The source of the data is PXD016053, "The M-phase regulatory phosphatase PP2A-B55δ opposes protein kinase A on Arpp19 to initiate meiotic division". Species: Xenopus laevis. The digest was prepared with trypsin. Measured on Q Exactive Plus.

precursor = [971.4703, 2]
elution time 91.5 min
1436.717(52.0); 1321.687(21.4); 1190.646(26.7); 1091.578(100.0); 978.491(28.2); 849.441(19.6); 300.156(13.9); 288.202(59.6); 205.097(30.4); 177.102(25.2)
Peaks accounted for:
- 288.202: y2
- 849.441: y7
- 978.491: y8
- 1091.578: y9
- 1190.646: y10
- 1321.687: y11
- 1436.717: y12
- 205.097: b2
- 177.102: a2
- 300.156: int EAV
Candidates:
1. GFETADMVIEAVFEDIR (0.99)
Modified residues: none | Molecular formula: C86H132N20O29S | Theoretical neutral mass: 1940.9190 Da | Mass error: +3.6 ppm | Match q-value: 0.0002 | Observed mass: 1940.926 Da | Stretches of unproven order: G1-F2, E3-A5, A11-D15, I16-R17